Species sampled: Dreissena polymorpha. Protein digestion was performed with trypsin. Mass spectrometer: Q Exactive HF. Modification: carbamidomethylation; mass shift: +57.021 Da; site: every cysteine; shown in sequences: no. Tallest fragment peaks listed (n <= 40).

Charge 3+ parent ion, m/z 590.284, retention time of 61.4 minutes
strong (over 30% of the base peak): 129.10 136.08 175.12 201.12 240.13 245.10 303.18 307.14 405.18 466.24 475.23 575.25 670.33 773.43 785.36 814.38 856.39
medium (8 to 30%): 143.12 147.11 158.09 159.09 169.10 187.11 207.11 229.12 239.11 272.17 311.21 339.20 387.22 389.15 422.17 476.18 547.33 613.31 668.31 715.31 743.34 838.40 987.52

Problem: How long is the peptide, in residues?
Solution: Its length is 17 residues.

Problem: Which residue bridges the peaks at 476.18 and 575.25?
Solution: The two peaks differ by 99.07; this matches valine (V), residue mass 99.07.

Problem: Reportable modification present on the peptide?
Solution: Yes (deamidation on N11).

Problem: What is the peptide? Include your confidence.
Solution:
1. VSCEVPAAVAN[Deamidated]GFYAGR | 99%

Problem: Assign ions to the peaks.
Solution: y1 +R 175.12, y3 +AG 303.18, y4 +Y 466.24, y5 +F 613.31, y6 +G 670.33, y7 +N[Deamidated] 785.36, y8 +A 856.39, b2 +VS 187.11, b4 +CE 476.18, b5 +V 575.25, b7 +PA 743.34, b8 +A 814.38, y1-NH3 158.09, b2-H2O 169.10, internal EV-CO 201.12, internal EV 229.12, internal PAA 240.13, internal VPAA 339.20, internal CEV 389.15, Imm-Y 136.08

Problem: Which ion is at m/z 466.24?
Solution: You are looking at y4 at m/z 466.24, which corresponds to the last 4 residues (YAGR), charge 1+.

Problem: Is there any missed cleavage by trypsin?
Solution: No missed sites.